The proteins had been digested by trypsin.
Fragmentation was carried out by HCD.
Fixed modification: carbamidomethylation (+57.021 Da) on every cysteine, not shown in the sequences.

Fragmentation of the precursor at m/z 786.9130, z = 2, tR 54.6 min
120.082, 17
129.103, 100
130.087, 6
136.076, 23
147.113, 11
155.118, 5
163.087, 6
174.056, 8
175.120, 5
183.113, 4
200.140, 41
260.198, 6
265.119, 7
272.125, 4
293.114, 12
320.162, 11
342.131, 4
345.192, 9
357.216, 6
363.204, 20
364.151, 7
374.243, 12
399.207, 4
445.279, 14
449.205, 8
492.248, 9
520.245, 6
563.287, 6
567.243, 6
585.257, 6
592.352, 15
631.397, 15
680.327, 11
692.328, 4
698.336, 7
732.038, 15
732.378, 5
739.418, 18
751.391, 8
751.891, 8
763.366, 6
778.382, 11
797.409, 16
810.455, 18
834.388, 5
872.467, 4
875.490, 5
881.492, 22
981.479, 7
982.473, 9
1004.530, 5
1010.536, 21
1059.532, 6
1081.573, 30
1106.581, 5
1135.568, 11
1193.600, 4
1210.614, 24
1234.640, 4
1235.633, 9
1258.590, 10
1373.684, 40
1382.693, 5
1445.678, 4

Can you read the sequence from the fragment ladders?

Precursor at m/z 786.9130 and 2+, hence neutral mass 1571.811 Da.

Start at 19.018 (water plus a proton) and follow the y series from the C-terminus:
y1 147.113: +128.095 = K
y2 260.198: +113.085 = L/I
y3 374.243: +114.045 = N
y4 445.279: +71.036 = A
y5 592.352: +147.073 = F
y6 739.418: +147.066 = F
y7 810.455: +71.037 = A
y8 881.492: +71.037 = A
y9 1010.536: +129.044 = E
y10 1081.573: +71.037 = A
y11 1210.614: +129.041 = E
y12 1373.684: +163.070 = Y
From the end of the y ladder to the whole peptide (MH+): 199.13 = maybe A + K; order not shown

b ladder (N-terminus first), start = proton (1.007):
b2 200.140: +199.133 = maybe A + K; order not shown
b3 363.204: +163.064 = Y
b4 492.248: +129.044 = E
b5 563.287: +71.039 = A
b6 692.328: +129.041 = E
b7 763.366: +71.038 = A
b9 981.479: +218.113 = maybe A + F; order not shown

So far the sequence reads [199.133]YEAEAAFFANLK, with masses in place of the unread parts. Read L as L or I.

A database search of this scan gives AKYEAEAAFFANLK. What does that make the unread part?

- AK: calculated 199.132, observed 199.133
The peptide's calculated mass is 1571.798 Da.

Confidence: 0.99
Fragment matches:
m/z 120.082: F immonium
m/z 129.103: y1-H2O
m/z 130.087: y1-NH3
m/z 136.076: Y immonium
m/z 147.113: y1
m/z 183.113: b2-NH3
m/z 200.140: b2
m/z 260.198: y2
m/z 265.119: internal-YE-CO
m/z 272.125: internal-AEA
m/z 293.114: internal-YE
m/z 345.192: b3-H2O
m/z 357.216: y3-NH3
m/z 363.204: b3
m/z 364.151: internal-YEA
m/z 374.243: y3
m/z 445.279: y4
m/z 492.248: b4
m/z 563.287: b5
m/z 592.352: y5
m/z 692.328: b6
m/z 739.418: y6
m/z 751.391: y13++
m/z 751.891: y13++ 13C
m/z 763.366: b7
m/z 810.455: y7
m/z 881.492: y8
m/z 981.479: b9
m/z 1010.536: y9
m/z 1081.573: y10
m/z 1193.600: y11-NH3
m/z 1210.614: y11
m/z 1373.684: y12